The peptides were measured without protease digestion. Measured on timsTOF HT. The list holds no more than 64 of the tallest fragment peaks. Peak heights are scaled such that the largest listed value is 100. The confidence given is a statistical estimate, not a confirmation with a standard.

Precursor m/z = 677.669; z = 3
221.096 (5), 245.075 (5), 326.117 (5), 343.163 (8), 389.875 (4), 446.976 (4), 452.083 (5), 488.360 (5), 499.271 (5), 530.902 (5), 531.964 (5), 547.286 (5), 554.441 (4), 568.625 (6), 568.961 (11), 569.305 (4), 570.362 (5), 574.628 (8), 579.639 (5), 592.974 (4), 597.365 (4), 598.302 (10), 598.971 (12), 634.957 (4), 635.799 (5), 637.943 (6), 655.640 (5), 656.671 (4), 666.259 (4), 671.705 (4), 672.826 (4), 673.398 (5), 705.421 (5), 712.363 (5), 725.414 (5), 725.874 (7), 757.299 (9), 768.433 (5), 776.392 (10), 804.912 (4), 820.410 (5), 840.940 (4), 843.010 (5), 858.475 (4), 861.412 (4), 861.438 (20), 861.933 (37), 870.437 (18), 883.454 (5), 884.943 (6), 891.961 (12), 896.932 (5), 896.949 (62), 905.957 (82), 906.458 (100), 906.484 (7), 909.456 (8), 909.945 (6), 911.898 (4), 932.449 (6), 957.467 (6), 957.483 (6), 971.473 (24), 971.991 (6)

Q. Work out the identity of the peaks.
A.
y2: 221.096
y9: 932.449
y17++: 909.456
b3: 343.163
b4: 499.271
b8: 957.483
b13++: 725.874
b14++: 776.392
b16++: 870.437
b17++: 905.957
b18++: 971.473
b16-H2O++: 861.438
b16-NH3++: 861.933
b17-H2O++: 896.949
b17++ isotope: 906.458

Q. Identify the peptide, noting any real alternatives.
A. {"NVERVPFDAATLHTSTAMA": "99%"}